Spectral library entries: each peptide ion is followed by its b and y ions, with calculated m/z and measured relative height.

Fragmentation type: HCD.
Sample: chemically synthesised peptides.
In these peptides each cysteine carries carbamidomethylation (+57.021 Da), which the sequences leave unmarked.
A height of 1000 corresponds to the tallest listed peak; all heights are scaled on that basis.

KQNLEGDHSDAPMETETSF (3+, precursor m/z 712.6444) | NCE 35
166.086 = 740 (y(1)+);
253.118 = 630 (y(2)+);
257.161 = 80 (b(2)+);
354.166 = 100 (y(3)+);
371.204 = 40 (b(3)+);
461.723 = 60 (b(8)++);
484.288 = 40 (b(4)+);
505.239 = 60 (b(9)++);
562.752 = 530 (b(10)++);
598.271 = 1000 (b(11)++);
613.330 = 50 (b(5)+);
646.797 = 440 (b(12)++);
776.838 = 400 (b(14)++);
785.379 = 160 (b(7)+);
827.362 = 130 (b(15)++);
891.884 = 60 (b(16)++);
922.438 = 70 (b(8)+);
940.386 = 40 (y(17)++);
1009.470 = 40 (b(9)+);
1124.497 = 100 (b(10)+);
1195.534 = 200 (b(11)+)

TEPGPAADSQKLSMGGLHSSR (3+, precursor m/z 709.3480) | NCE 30
175.119 = 27 (y(1)+);
231.098 = 274 (b(2)+);
243.625 = 14 (y(4)++);
262.151 = 14 (y(2)+);
349.183 = 68 (y(3)+);
466.224 = 27 (y(9)++);
486.242 = 82 (y(4)+);
586.814 = 14 (y(11)++);
599.326 = 14 (y(5)+);
656.347 = 41 (y(6)+);
694.359 = 123 (y(13)++);
713.369 = 206 (y(7)+);
751.873 = 137 (y(14)++);
787.391 = 219 (y(15)++);
822.910 = 123 (y(16)++);
844.409 = 123 (y(8)+);
871.436 = 315 (y(17)++);
899.947 = 397 (y(18)++);
931.441 = 301 (y(9)+);
948.473 = 1000 (y(19)++);
1044.526 = 151 (y(10)+);
1172.620 = 55 (y(11)+);
1502.738 = 14 (y(14)+)

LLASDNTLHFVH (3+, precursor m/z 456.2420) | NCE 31
156.077 = 1000 (y(1)+);
227.175 = 160 (b(2)+);
255.145 = 80 (y(2)+);
298.213 = 20 (b(3)+);
377.206 = 30 (y(6)++);
402.214 = 110 (y(3)+);
434.227 = 60 (y(7)++);
491.741 = 80 (y(8)++);
535.257 = 220 (y(9)++);
539.273 = 190 (y(4)+);
570.775 = 260 (y(10)++);
606.325 = 20 (b(11)++);
627.317 = 70 (y(11)++);
652.357 = 90 (y(5)+);
753.404 = 60 (y(6)+);
867.447 = 40 (y(7)+);
982.474 = 30 (y(8)+);
1069.506 = 40 (y(9)+)

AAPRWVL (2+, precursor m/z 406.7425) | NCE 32
132.102 = 370 (y(1)+);
143.081 = 210 (b(2)+);
231.170 = 30 (y(2)+);
335.705 = 60 (y(5)++);
396.235 = 90 (b(4)+);
573.351 = 90 (y(4)+);
582.315 = 60 (b(5)+);
670.404 = 1000 (y(5)+);
681.383 = 60 (b(6)+);
741.441 = 40 (y(6)+)

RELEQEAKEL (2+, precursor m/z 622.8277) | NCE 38
132.102 = 60 (y(1)+);
261.145 = 10 (y(2)+);
286.151 = 60 (b(2)+);
328.672 = 40 (b(5)++);
389.239 = 90 (y(3)+);
393.193 = 20 (b(6)++);
399.235 = 100 (b(3)+);
460.277 = 20 (y(4)+);
528.278 = 400 (b(4)+);
557.280 = 400 (b(9)++);
656.336 = 350 (b(5)+);
785.379 = 1000 (b(6)+);
856.416 = 650 (b(7)+);
984.511 = 190 (b(8)+)

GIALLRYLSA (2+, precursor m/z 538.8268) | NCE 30
171.113 = 460 (b(2)+);
177.087 = 490 (y(2)+);
242.150 = 480 (b(3)+);
312.713 = 30 (b(6)++);
355.234 = 100 (b(4)+);
494.303 = 20 (b(9)++);
609.336 = 240 (y(5)+);
624.419 = 110 (b(6)+);
722.420 = 640 (y(6)+);
787.482 = 250 (b(7)+);
835.504 = 370 (y(7)+);
900.567 = 340 (b(8)+);
906.541 = 1000 (y(8)+);
987.599 = 20 (b(9)+)